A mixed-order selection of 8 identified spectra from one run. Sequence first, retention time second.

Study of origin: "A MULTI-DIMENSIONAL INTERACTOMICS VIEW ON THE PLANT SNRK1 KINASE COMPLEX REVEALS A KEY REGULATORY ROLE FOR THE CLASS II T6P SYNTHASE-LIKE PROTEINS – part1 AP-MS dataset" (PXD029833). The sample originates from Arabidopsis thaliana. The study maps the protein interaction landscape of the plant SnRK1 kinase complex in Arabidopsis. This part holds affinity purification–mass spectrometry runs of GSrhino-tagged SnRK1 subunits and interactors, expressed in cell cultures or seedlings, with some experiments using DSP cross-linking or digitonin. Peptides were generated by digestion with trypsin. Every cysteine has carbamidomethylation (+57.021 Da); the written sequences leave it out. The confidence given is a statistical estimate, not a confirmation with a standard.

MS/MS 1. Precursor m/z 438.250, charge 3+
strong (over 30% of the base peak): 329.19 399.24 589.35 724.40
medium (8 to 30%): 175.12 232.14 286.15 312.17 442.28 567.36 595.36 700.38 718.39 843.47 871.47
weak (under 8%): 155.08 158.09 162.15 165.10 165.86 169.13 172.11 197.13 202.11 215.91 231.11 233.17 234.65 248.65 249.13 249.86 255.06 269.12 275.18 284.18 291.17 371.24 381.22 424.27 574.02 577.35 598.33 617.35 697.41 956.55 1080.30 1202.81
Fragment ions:
175.12	y1 +R
232.14	y2 +G
329.19	y3 +P
165.10	y3²⁺
442.28	y4 +L
589.35	y5 +F
718.39	y6 +E
286.15	b2 +ER
399.24	b3 +I
248.65	b4²⁺ +P
595.36	b5 +V
724.40	b6 +E
871.47	b7 +F
158.09	y1-NH3
312.17	y3-NH3
424.27	y4-H2O
700.38	y6-H2O
269.12	b2-NH3
381.22	b3-H2O
577.35	b5-H2O
371.24	a3
567.36	a5
843.47	a7
155.08	int. PG
169.13	int. PV-CO
197.13	int. PV
Best match: ERIPVEFLPGR
Confidence: 0.99
RT (min): 40.6

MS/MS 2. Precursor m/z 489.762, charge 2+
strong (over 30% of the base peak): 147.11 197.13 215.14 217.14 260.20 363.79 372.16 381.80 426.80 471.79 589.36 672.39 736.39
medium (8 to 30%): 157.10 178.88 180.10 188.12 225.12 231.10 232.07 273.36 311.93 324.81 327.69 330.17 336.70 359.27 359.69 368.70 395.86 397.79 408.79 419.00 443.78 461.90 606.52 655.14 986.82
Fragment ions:
147.11	y1 +K
260.20	y2 +L
359.27	y3 +V
589.36	y5 +TE
736.39	y6 +M(+15.99)
368.70	y6²⁺
672.39	y6-CH4SO
336.70	y6-CH4SO²⁺
359.69	y6-H2O²⁺
225.12	b2-H2O
372.16	b3-H2O
215.14	a2
330.17	int. TEV
Best match: EIM(+15.99)TEVLK
Confidence: 0.99
RT (min): 26.9

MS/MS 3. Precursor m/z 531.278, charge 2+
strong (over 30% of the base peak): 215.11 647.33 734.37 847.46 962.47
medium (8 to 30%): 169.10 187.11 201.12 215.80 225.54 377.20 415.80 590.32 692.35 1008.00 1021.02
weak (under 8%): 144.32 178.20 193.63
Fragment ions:
377.20	y3 +TEK
590.32	y5 +VN
647.33	y6 +G
734.37	y7 +S
847.46	y8 +I
962.47	y9 +D
215.11	b2 +VD
187.11	a2
201.12	int. IS
Best match: VDISGVNTEK
Confidence: 0.99
RT (min): 24.7

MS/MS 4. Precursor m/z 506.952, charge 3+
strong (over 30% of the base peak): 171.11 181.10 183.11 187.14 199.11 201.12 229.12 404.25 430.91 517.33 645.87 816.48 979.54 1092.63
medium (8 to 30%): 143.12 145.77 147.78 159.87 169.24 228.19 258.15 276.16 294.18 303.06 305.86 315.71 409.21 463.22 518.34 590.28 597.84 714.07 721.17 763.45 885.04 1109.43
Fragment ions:
276.16	y2 +EK
404.25	y3 +K
517.33	y4 +I
315.71	y5²⁺ +L
816.48	y7 +DA
979.54	y8 +Y
1092.63	y9 +I
645.87	y11²⁺ +PT
430.91	y11³⁺
229.12	b2 +LD
258.15	y2-H2O
409.21	b4-H2O
201.12	a2
171.11	int. PT-CO
181.10	int. PT-H2O
199.11	int. PT
463.22	int. IYDA
590.28	int. PTIYD
Best match: LDPTIYDALIKEK
Confidence: 0.99
RT (min): 44.1

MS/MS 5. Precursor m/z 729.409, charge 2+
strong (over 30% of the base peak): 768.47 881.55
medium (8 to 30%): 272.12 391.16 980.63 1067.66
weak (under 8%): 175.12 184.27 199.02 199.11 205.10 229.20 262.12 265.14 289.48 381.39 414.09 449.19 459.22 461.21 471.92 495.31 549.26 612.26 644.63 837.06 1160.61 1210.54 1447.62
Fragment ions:
175.12	y1 +R
768.47	y7
881.55	y8 +I
980.63	y9 +V
1067.66	y10 +S
205.10	b2 +FG
262.12	b3 +G
391.16	b4 +E
Best match: FGGESVIPGNIIVR
Confidence: 0.99
RT (min): 43.3

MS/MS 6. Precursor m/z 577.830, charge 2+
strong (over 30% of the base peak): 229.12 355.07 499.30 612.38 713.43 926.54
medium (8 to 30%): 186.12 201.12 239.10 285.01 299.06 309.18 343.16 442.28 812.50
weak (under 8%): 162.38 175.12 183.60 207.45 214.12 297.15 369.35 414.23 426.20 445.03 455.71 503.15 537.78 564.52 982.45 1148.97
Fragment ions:
175.12	y1 +R
442.28	y4 +PAV
499.30	y5 +G
612.38	y6 +L
713.43	y7 +T
812.50	y8 +V
926.54	y9 +N
229.12	b2 +VE
343.16	b3 +N
201.12	a2
186.12	int. NV-CO
214.12	int. NV
Best match: VENVTLGPAVR
Confidence: 0.99
RT (min): 32.4

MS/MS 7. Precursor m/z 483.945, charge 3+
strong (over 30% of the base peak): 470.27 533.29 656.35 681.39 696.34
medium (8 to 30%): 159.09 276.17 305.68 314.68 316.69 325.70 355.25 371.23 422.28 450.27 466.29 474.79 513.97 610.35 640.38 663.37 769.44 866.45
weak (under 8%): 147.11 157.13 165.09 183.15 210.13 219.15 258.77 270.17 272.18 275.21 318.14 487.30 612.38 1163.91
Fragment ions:
147.11	y1 +K
275.21	y2 +K
422.28	y3 +F
610.35	y5 +ST
305.68	y5²⁺
681.39	y6 +A
355.25	b3 +RVV
470.27	b4 +D
656.35	b5 +W
769.44	b6 +L
663.37	y6-H2O
276.17	int. FK
159.09	imm W
Best match: RVVDWLASTFKK
Confidence: 0.99
RT (min): 42.8

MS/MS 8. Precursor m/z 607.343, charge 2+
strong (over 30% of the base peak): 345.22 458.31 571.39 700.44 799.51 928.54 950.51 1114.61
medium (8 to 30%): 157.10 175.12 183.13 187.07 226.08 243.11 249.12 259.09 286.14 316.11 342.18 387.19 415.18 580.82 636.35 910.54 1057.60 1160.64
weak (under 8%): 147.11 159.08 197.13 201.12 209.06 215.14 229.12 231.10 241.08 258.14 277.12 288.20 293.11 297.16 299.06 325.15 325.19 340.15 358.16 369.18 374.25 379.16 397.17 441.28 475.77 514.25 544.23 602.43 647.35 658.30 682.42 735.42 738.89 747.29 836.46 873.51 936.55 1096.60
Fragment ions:
175.12	y1 +R
288.20	y2 +L
345.22	y3 +G
458.31	y4 +L
571.39	y5 +I
700.44	y6 +E
799.51	y7 +V
928.54	y8 +E
1057.60	y9 +E
1114.61	y10 +G
157.10	b2 +VG
286.14	b3 +E
415.18	b4 +E
514.25	b5 +V
441.28	y4-NH3
682.42	y6-H2O
910.54	y8-H2O
1096.60	y10-H2O
397.17	b4-H2O
258.14	a3
387.19	a4
159.08	int. GE-CO
187.07	int. GE
201.12	int. EV-CO
229.12	int. EV
231.10	int. EE-CO
241.08	int. EE-H2O
259.09	int. EE
316.11	int. GEE
340.15	int. EEV-H2O
358.16	int. EEV
Best match: VGEEVEILGLR
Confidence: 0.99
Probably co-isolated: NQVAMNPINTVFDAKR, 3+, precursor 606.65. Ions: b2 243.11, b3 342.18, y3 374.25, y5 636.35, b6 658.30, y6 735.42, y7 836.46, y8 950.51, y10 1160.64
RT (min): 42.3